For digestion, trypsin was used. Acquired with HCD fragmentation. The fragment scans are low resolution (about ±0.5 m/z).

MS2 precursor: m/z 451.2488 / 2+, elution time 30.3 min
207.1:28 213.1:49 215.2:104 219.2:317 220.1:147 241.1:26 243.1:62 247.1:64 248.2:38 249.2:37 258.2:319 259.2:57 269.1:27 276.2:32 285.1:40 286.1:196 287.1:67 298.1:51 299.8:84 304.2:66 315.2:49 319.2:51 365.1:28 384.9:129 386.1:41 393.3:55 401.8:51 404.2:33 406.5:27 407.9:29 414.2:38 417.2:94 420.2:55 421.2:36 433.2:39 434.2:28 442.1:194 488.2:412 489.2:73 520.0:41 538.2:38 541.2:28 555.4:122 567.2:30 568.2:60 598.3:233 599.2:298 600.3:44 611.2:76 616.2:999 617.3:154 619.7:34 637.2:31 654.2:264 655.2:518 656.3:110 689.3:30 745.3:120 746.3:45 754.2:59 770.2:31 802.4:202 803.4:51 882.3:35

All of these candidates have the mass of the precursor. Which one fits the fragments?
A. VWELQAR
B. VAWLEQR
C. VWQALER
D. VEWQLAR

C: VWQALER.

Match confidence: 0.99
Fragment ions: 304.2 [y2], 417.2 [y3], 488.2 [y4], 616.2 [y5], 802.4 [y6], 286.1 [b2], 414.2 [b3], 598.3 [b5], 599.2 [y5-NH3], 299.8 [y5-H2O²⁺], 258.2 [a2], 386.1 [a3], 442.1 [precursor-H2O²⁺], 489.2 [y4 iso1], 600.3 [y5-NH3 iso1], 617.3 [y5 iso1], 803.4 [y6 iso1]